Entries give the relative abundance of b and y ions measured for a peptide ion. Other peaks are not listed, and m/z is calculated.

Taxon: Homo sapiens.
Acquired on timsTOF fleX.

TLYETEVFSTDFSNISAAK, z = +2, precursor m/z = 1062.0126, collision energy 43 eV
507.24,"100.0" = b_4
603.35,"65.0" = y_6
608.29,"82.5" = b_5
737.34,"61.2" = b_6
836.40,"42.5" = b_7
837.45,"66.3" = y_8
952.47,"55.0" = y_9
983.47,"40.0" = b_8
1287.62,"28.8" = y_12
1515.73,"47.5" = y_14

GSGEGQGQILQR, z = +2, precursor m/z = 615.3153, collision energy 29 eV
303.18,"100.0" = y_2
416.26,"63.3" = y_3
529.35,"79.6" = y_4
714.43,"13.3" = y_6
842.48,"68.4" = y_7
899.51,"67.3" = y_8
927.45,"71.4" = b_10

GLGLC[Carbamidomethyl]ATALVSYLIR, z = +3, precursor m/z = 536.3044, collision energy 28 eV
401.29,"71.9" = y_3
564.35,"44.8" = y_4
633.85,"97.4" = y_11²⁺
651.38,"100.0" = y_5
673.33,"32.5" = b_7
744.37,"67.6" = b_8
750.45,"56.1" = y_6
857.45,"56.1" = b_9
863.53,"55.3" = y_7
934.57,"98.3" = y_8
1035.62,"36.8" = y_9
1266.69,"84.2" = y_11

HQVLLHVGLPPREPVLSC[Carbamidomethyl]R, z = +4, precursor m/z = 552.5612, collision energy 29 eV
364.71,"43.2" = b_6²⁺
365.19,"14.4" = b_3
414.25,"20.3" = b_7²⁺
422.18,"20.3" = y_3
442.76,"15.5" = b_8²⁺
478.28,"21.8" = b_4
499.30,"17.8" = b_9²⁺
535.27,"33.3" = y_4
547.83,"18.4" = b_10²⁺
591.36,"64.4" = b_5
605.82,"23.2" = y_10²⁺
634.33,"27.7" = y_5
662.36,"37.0" = y_11²⁺
690.87,"100.0" = y_12²⁺
728.42,"25.1" = b_6
731.39,"16.9" = y_6
740.41,"28.8" = y_13²⁺
808.94,"28.5" = y_14²⁺
836.99,"13.6" = b_15²⁺
860.43,"9.6" = y_7
865.48,"18.9" = y_15²⁺
884.51,"6.8" = b_8
997.59,"15.8" = b_9
1113.58,"11.3" = y_9

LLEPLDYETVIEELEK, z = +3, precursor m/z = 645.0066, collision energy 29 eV
227.18,"29.5" = b_2
356.22,"8.7" = b_3
380.71,"28.5" = y_6²⁺
430.24,"34.9" = y_7²⁺
518.28,"64.5" = y_4
647.32,"100.0" = y_5
681.38,"26.9" = b_6
760.41,"29.2" = y_6
789.40,"14.8" = y_13²⁺
844.45,"24.2" = b_7
853.92,"22.5" = y_14²⁺
859.48,"30.2" = y_7
910.46,"21.8" = y_15²⁺
960.52,"3.7" = y_8
973.49,"8.7" = b_8
1074.54,"24.2" = b_9
1089.57,"21.8" = y_9
1173.60,"3.4" = b_10

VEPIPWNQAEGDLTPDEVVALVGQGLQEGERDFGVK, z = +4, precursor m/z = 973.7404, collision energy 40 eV
229.12,"30.9" = b_2
326.17,"39.6" = b_3
439.26,"48.3" = b_4
536.31,"38.3" = b_5
639.33,"25.5" = y_11²⁺
722.39,"39.6" = b_6
731.87,"30.2" = y_13²⁺
760.38,"71.8" = y_14²⁺
809.91,"26.2" = y_15²⁺
836.43,"63.8" = b_7
866.45,"53.0" = y_16²⁺
901.97,"46.3" = y_17²⁺
951.51,"46.3" = y_18²⁺
964.49,"16.8" = b_8
1001.04,"73.1" = y_19²⁺
1035.53,"18.1" = b_9
1123.08,"46.3" = y_21²⁺
1164.56,"21.5" = y_10
1164.57,"16.1" = b_10
1171.60,"100.0" = y_22²⁺
1221.59,"18.1" = b_11
1222.13,"57.0" = y_23²⁺
1336.18,"32.2" = y_25²⁺
1336.62,"27.5" = b_12
1429.21,"26.2" = y_27²⁺
1449.70,"29.5" = b_13
1550.75,"7.4" = b_14

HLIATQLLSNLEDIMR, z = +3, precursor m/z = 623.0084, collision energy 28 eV
306.16,"39.8" = y_2
389.23,"58.2" = b_7²⁺
419.24,"14.4" = y_3
435.27,"43.3" = b_4
445.72,"46.3" = y_7²⁺
445.78,"55.7" = b_8²⁺
489.29,"35.3" = b_9²⁺
534.27,"40.3" = y_4
536.32,"31.8" = b_5
602.86,"35.3" = b_11²⁺
663.31,"26.4" = y_5
664.38,"100.0" = b_6
776.40,"67.2" = y_6
777.46,"59.7" = b_7
890.44,"29.3" = y_7
890.55,"34.8" = b_8
977.47,"55.2" = y_8
977.58,"5.5" = b_9
1090.56,"20.9" = y_9
1203.64,"31.8" = y_10
1448.77,"25.9" = b_13

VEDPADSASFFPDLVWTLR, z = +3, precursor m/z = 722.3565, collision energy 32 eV
500.28,"63.8" = y_8²⁺
573.82,"100.0" = y_9²⁺
575.33,"45.7" = y_4
674.40,"33.3" = y_5
785.33,"63.0" = b_8
787.48,"47.8" = y_6
872.36,"58.7" = b_9
911.46,"51.5" = y_16²⁺
999.56,"25.4" = y_8
1019.43,"38.4" = b_10
1146.63,"22.5" = y_9
1166.50,"42.0" = b_11
1380.73,"18.8" = y_11

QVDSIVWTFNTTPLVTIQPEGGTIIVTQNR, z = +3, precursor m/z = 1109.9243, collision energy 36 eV
518.27,"100.0" = y_4
543.28,"30.2" = b_5
617.34,"23.4" = y_5
642.35,"28.4" = b_6
642.85,"42.3" = y_12²⁺
706.88,"46.9" = y_13²⁺
730.42,"21.6" = y_6
763.42,"28.8" = y_14²⁺
813.94,"42.8" = y_15²⁺
828.43,"25.2" = b_7
843.50,"24.3" = y_7
929.47,"31.1" = b_8
944.55,"25.2" = y_8
968.55,"46.4" = y_18²⁺
1001.57,"10.8" = y_9
1058.60,"32.4" = y_10
1076.54,"23.9" = b_9
1284.69,"36.0" = y_12
1392.68,"9.9" = b_12
1412.75,"17.6" = y_13